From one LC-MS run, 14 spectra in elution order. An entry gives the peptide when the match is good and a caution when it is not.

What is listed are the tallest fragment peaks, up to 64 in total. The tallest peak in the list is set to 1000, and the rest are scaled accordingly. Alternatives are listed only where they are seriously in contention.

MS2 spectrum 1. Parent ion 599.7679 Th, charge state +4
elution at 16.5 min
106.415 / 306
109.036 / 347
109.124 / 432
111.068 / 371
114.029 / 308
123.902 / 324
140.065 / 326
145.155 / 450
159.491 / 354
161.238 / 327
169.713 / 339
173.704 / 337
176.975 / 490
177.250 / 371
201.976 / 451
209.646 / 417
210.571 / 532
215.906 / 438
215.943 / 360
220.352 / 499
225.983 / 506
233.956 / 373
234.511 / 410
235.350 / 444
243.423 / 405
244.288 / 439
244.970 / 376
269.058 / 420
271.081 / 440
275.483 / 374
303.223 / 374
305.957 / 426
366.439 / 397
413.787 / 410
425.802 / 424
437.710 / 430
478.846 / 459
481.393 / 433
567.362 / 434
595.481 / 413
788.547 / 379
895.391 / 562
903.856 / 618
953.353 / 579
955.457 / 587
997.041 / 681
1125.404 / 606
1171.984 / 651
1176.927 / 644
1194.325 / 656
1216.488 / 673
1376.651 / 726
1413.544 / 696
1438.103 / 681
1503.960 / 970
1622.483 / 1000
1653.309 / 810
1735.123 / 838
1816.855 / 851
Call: (tmt)-M(ox)ETNFSC(cam)C(cam)NTSDNVDK(tmt) (about even)
Peak labels:
y13^2+	895.391
b6	955.457

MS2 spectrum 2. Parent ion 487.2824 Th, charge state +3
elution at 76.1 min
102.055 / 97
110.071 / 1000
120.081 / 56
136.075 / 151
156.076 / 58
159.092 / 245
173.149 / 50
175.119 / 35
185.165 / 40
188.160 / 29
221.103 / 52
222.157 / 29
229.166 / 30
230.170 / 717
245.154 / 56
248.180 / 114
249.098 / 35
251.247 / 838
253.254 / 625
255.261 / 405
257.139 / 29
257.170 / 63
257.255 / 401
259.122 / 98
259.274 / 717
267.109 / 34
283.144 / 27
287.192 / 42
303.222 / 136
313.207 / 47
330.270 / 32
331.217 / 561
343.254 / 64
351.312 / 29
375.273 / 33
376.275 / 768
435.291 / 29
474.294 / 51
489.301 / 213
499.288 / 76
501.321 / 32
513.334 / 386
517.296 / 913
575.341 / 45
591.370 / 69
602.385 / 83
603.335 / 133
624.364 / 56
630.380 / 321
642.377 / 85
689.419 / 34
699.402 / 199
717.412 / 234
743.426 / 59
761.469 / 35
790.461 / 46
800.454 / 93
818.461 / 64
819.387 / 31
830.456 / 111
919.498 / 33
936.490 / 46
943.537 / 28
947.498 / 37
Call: (tmt)-TWISTEHK(tmt) (almost certain)
Peak labels:
immonium E	102.055
immonium H	110.071
immonium W	159.092
whole tag	230.170
EH-18 internal	249.098
y2^2+	257.170
EH internal	267.109
a1	303.222
b1	331.217
y1	376.275
a2	489.301
b2-18	499.288
y2	513.334
b2	517.296
a3	602.385
y3-18	624.364
b3	630.380
y3	642.377
a4	689.419
b4-18	699.402
b4	717.412
y4	743.426
a5	790.461
b5-18	800.454
b5	818.461
y5	830.456
y6	943.537
b6	947.498

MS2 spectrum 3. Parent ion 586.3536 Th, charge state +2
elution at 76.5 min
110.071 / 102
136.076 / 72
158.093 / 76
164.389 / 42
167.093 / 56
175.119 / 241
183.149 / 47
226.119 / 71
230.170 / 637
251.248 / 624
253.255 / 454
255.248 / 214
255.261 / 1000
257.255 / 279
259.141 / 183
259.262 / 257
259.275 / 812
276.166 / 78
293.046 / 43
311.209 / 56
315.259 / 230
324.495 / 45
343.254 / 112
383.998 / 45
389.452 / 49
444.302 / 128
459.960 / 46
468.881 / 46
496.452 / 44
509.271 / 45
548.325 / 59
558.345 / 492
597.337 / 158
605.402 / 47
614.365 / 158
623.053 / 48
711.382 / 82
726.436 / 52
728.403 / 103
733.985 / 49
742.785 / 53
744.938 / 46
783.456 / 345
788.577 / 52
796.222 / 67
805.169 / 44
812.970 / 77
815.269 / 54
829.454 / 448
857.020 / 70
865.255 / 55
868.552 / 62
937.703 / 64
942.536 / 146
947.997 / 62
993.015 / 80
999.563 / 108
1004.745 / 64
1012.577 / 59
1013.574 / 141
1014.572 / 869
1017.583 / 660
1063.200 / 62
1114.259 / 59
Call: (tmt)-ITNPAGITR (almost certain)
Peak labels:
y1-17	158.093
y1	175.119
PAG internal	226.119
whole tag	230.170
y2-17	259.141
y2	276.166
a1	315.259
b1	343.254
b2	444.302
b3	558.345
y6-17	597.337
y6	614.365
y7-17	711.382
b5	726.436
y7	728.403
b6	783.456
y8	829.454

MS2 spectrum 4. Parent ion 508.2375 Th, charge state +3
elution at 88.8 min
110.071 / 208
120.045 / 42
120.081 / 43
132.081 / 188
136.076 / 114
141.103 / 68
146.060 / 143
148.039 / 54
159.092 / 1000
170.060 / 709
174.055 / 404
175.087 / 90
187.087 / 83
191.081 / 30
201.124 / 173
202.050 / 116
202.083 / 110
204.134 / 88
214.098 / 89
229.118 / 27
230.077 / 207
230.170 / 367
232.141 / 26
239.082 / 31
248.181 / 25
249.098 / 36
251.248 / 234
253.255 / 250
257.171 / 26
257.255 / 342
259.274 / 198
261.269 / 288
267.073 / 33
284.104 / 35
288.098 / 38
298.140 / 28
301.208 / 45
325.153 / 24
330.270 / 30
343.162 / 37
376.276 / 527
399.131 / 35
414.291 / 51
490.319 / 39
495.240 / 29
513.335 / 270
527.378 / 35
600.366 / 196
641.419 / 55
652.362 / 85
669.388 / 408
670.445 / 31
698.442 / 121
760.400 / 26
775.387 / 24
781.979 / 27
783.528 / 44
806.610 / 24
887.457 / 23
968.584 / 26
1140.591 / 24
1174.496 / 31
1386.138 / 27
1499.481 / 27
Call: (ac)-MEYNEDVSHK(tmt) (highly likely)
Peak labels:
immonium H	110.071
immonium Y	136.076
whole tag	230.170
y2^2+	257.171
y1	376.276
y2	513.335
y3	600.366

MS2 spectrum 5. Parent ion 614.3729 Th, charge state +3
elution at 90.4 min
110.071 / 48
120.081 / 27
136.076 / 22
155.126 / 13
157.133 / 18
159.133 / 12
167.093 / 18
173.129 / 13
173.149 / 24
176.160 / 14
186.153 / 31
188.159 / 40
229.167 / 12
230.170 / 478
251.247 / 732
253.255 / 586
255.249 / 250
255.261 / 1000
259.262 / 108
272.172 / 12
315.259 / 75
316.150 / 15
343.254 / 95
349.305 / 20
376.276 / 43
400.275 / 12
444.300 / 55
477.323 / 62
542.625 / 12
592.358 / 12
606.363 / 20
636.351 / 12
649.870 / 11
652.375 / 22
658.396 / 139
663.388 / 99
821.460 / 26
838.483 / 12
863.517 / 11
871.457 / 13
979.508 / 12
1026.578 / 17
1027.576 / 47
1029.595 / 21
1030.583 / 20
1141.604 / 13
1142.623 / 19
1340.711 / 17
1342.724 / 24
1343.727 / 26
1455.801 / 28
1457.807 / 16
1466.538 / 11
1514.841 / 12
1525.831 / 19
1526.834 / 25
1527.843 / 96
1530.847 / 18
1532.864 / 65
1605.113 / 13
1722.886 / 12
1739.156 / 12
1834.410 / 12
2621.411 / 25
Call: (tmt)-ITVDYK(tmt)GETK(tmt) (highly likely)
Peak labels:
immonium Y	136.076
whole tag	230.170
a1	315.259
b1	343.254
y1	376.276
b2	444.300
y2	477.323
y6^2+	592.358
y3	606.363
y7^2+	649.870
b4	658.396
y4	663.388
b5	821.460

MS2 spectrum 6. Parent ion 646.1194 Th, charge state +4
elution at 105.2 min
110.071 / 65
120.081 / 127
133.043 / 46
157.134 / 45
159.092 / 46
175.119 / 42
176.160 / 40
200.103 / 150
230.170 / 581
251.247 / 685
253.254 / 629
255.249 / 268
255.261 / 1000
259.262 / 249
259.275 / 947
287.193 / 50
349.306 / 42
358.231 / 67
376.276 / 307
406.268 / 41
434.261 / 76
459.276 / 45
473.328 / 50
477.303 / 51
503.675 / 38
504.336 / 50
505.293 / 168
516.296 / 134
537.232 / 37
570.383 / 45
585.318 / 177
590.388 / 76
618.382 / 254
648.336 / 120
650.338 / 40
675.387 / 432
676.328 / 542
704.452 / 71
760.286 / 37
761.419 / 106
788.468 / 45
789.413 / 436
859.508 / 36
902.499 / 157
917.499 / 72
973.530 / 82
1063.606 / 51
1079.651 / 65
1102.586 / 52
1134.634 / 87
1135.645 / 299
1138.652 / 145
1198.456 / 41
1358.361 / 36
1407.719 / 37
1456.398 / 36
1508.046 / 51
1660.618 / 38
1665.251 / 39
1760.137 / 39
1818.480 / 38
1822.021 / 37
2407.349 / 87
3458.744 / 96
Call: (tmt)-QTGC(cam)LLAQSTTITDK(tmt)EK(tmt) (almost certain)
Peak labels:
immonium C(cam)	133.043
whole tag	230.170
b1	358.231
y1	376.276
b2	459.276
b3	516.296
a4	648.336
b4	676.328
a5	761.419
b5	789.413
b6	902.499
b7	973.530

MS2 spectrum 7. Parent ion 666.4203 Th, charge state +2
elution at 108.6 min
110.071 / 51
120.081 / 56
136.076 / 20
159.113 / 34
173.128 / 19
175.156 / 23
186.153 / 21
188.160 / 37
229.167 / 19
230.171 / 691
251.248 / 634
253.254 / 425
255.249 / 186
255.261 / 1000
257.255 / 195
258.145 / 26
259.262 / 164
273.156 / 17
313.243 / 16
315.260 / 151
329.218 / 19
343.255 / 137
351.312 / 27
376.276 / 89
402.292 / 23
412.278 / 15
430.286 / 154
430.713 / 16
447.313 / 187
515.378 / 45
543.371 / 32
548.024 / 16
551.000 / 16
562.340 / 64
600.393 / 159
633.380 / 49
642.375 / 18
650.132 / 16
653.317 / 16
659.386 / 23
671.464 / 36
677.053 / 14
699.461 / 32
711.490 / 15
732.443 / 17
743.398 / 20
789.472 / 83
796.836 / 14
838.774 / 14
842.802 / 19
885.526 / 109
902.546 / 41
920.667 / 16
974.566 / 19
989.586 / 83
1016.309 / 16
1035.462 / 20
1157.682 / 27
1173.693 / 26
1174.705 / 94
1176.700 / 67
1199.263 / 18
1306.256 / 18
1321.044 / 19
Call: (tmt)-ISLGVADAK(tmt) (almost certain)
Peak labels:
whole tag	230.171
SLG internal	258.145
a1	315.260
b1	343.255
y1	376.276
a2	402.292
b2-18	412.278
b2	430.286
y2	447.313
a3	515.378
b3	543.371
y3	562.340
b4	600.393
y4	633.380
a5	671.464
b5	699.461
y5	732.443
y6	789.472
b7	885.526
y7	902.546
y8	989.586

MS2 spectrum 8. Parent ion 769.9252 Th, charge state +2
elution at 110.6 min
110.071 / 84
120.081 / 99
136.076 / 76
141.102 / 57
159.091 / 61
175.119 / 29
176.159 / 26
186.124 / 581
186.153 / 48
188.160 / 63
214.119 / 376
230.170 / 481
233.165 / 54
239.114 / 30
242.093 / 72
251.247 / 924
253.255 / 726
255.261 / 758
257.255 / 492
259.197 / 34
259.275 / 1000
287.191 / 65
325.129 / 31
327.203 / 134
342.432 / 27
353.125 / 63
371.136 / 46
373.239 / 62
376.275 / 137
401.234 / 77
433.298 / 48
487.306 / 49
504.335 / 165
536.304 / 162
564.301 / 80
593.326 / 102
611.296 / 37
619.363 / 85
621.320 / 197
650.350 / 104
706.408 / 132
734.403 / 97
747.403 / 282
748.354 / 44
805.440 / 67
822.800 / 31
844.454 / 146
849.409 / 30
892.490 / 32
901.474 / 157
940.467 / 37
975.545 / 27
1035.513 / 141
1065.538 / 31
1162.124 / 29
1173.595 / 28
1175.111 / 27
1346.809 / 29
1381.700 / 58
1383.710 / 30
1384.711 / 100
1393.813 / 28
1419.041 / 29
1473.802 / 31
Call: (tmt)-GNYGIWDQK(tmt) (almost certain)
Peak labels:
immonium Y	136.076
immonium W	159.091
whole tag	230.170
a1	259.197
b1	287.191
a2	373.239
y1	376.275
b2	401.234
y2-17	487.306
y2	504.335
a3	536.304
b3	564.301
a4	593.326
y3	619.363
b4	621.320
a5	706.408
b5	734.403
y4	805.440
y6	975.545
b7	1035.513

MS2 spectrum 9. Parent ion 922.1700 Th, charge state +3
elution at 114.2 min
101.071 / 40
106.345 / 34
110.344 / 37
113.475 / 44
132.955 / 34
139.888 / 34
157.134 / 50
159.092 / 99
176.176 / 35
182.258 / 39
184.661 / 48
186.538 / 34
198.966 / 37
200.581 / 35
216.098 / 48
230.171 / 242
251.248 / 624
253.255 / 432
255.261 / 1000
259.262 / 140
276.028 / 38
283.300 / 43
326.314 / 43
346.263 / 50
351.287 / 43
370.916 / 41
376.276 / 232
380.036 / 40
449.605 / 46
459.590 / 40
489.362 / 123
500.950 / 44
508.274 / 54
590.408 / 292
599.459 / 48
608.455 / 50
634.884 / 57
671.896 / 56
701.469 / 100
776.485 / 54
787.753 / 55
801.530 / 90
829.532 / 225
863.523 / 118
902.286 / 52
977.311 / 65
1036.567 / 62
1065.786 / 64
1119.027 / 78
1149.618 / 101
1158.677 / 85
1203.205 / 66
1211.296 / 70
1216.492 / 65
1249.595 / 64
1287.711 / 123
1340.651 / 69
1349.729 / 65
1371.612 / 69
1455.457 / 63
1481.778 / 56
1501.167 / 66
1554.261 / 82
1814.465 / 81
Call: (tmt)-K(tmt)NQPTMEISQNGDSWTIK(tmt) (almost certain)
Peak labels:
immonium Q	101.071
immonium W	159.092
whole tag	230.171
y1	376.276
y2	489.362
y3	590.408
b2	701.469
y4	776.485
a3	801.530
b3	829.532
y5	863.523
y8	1149.618
b6	1158.677
b7	1287.711

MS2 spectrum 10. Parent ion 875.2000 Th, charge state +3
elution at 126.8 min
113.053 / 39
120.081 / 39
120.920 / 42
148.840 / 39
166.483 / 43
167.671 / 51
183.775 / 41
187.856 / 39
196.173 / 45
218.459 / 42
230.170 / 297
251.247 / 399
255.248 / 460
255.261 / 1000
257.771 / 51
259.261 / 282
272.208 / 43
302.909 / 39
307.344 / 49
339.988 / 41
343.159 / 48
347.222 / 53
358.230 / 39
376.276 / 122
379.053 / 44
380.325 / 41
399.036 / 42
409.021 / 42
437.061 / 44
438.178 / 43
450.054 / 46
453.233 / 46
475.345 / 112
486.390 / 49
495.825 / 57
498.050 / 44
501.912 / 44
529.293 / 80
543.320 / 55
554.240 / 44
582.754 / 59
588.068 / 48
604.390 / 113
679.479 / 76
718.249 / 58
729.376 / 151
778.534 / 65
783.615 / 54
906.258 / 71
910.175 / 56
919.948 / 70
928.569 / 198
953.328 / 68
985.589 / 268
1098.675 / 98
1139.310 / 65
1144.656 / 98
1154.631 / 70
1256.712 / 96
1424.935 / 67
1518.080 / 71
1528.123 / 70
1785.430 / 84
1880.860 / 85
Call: (tmt)-GAGNAEVK(tmt)VQIIGPGGIEVK(tmt) (highly likely)
Peak labels:
whole tag	230.170
b2	358.230
y1	376.276
y2	475.345
b4	529.293
y3	604.390
b6	729.376
y7	928.569
y8	985.589
y9	1098.675

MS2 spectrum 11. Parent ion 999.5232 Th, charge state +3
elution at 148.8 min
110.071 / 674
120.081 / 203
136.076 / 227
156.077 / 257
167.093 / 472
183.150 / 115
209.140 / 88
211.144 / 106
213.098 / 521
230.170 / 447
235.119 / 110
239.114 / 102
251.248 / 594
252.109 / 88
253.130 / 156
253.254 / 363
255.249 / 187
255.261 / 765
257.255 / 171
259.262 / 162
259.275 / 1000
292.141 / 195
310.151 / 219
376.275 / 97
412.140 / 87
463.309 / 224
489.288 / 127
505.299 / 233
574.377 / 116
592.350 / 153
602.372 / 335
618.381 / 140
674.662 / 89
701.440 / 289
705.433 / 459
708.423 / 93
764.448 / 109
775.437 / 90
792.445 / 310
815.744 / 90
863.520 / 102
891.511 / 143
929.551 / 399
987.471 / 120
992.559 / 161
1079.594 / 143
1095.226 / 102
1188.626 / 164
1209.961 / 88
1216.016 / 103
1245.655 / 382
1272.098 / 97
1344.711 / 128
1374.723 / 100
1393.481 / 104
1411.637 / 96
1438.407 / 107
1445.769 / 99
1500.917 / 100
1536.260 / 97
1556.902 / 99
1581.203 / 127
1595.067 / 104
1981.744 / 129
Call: (tmt)-FQLSSVTSPSIEFEC(cam)GGHVLESK(tmt) (highly likely)
Peak labels:
immonium H	110.071
immonium F	120.081
whole tag	230.170
GGH internal	252.109
y1	376.275
C(cam)GGH internal	412.140
y2	463.309
b2	505.299
y3	592.350
b3	618.381
y4	705.433
a5	764.448
b5	792.445
a6	863.520
b6	891.511
b7	992.559
b8	1079.594

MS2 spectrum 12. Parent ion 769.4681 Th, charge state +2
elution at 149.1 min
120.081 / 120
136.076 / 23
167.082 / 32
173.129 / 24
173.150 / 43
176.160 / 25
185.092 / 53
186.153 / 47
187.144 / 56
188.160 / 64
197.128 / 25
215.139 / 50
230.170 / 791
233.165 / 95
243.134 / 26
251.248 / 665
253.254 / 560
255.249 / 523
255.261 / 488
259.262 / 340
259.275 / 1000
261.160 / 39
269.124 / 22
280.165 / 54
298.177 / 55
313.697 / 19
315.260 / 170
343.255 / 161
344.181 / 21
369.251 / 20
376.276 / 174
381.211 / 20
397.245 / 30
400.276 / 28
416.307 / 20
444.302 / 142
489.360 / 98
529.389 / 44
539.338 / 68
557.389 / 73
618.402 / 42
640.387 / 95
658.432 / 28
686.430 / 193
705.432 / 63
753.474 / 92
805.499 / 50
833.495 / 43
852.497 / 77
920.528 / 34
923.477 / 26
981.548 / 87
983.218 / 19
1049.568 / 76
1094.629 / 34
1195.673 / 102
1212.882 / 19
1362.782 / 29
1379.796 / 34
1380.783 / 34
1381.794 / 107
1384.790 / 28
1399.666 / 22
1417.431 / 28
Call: (tmt)-LTIFDTELK(tmt) (almost certain)
Peak labels:
immonium F	120.081
whole tag	230.170
a1	315.260
b1	343.255
TEL internal	344.181
y1	376.276
a2	416.307
b2	444.302
y2	489.360
a3	529.389
b3	557.389
y3	618.402
b6	920.528
y6	981.548
b7	1049.568
y7	1094.629
y8	1195.673

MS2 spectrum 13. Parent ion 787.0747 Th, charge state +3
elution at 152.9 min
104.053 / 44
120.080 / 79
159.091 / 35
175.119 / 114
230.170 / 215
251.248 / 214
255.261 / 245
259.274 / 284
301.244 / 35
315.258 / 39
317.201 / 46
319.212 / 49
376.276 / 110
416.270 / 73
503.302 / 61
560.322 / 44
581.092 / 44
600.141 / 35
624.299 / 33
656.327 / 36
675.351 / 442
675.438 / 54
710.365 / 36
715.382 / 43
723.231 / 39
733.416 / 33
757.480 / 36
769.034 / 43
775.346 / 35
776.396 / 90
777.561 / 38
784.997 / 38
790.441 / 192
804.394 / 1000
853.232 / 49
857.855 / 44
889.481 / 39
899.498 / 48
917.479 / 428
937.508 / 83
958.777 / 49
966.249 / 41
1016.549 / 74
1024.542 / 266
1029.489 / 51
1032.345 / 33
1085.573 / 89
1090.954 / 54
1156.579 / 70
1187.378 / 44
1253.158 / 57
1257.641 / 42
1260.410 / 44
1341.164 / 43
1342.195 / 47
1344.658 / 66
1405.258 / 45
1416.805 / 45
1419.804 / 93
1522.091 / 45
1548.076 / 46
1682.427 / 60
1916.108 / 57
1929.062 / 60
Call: (tmt)-SVSGDELVSTMSFGSVTATVR (almost certain)
Peak labels:
immonium M	104.053
immonium F	120.080
y1	175.119
whole tag	230.170
b1	317.201
b2	416.270
b3	503.302
b4	560.322
b5	675.351
y7	733.416
a6	776.396
y8	790.441
b6	804.394
a7	889.481
b7	917.479
y9	937.508
b8	1016.549
y10	1024.542
b9-18	1085.573

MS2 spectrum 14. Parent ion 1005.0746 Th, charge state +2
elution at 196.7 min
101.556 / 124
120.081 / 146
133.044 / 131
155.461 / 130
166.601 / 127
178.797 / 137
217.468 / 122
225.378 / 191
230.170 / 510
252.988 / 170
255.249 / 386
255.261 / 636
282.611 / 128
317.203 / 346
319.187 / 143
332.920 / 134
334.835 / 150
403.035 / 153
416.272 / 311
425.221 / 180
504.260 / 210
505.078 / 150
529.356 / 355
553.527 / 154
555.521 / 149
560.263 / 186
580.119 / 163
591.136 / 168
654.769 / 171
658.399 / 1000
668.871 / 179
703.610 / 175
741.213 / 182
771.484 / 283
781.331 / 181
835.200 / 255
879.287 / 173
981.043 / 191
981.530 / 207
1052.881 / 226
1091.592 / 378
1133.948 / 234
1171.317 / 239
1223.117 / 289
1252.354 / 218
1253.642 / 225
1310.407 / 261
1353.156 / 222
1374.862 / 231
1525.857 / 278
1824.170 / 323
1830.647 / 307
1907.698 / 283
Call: (tmt)-SVLELFPEFDNLK(tmt) (almost certain)
Peak labels:
immonium F	120.081
whole tag	230.170
b1	317.203
b2	416.272
b3	529.356
b4	658.399
b5	771.484
y7	1091.592

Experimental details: Organism of origin: Mytilus galloprovincialis. Conditions of this sample: run type: fraction series; material: hemocytes; tmt mix: 5 control and 5 Vibrio splendidus infected pools; fraction: high pH fraction 6. Protein digestion was performed with trypsin. The data come from LTQ Orbitrap Elite.